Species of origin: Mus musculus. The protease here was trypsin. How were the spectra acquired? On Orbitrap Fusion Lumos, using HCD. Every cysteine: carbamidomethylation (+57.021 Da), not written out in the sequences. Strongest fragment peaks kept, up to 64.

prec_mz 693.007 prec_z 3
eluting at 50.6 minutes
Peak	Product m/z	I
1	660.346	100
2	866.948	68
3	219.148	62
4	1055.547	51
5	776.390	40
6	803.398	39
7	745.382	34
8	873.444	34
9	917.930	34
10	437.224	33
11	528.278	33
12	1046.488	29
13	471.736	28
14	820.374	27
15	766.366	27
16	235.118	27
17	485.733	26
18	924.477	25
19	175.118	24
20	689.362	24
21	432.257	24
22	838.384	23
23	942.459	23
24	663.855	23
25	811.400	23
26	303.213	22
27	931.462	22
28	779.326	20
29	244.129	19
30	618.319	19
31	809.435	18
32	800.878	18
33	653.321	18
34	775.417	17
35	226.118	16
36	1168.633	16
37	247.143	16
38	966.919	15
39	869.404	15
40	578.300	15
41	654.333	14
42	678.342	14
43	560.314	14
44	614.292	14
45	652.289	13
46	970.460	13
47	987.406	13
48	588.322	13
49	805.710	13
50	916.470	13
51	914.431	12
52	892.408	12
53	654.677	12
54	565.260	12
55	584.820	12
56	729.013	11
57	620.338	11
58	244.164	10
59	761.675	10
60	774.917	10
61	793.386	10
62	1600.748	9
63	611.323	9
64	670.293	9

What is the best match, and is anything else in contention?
{"FVDKYSALLS[Phospho]PSEQEKR": "99%"}

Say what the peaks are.
y1 at 175.118, a2 at 219.148, int DK at 244.129, b2 at 247.143, y2 at 303.213, y3 at 432.257, y7(2+) at 437.224, y8-98(2+) at 471.736, y9-98(2+) at 528.278, y4 at 560.314, y10-98(2+) at 584.820, y11-98(2+) at 620.338, b5 at 653.321, prec-98(3+) at 660.346, y12-98(2+) at 663.855, y5 at 689.362, y13-98(2+) at 745.382, y6 at 776.390, b7-18 at 793.386, y14-98(2+) at 809.435, b7 at 811.400, y15-98(2+) at 866.948, y7 at 873.444, y16-98(2+) at 916.470, b8 at 924.477, y8-98 at 942.459, y9-98 at 1055.547, y10-98 at 1168.633

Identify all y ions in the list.
y1, y2, y3, y4, y5, y6 and y7.

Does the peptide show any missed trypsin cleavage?
2, C-terminal to K4 and K16.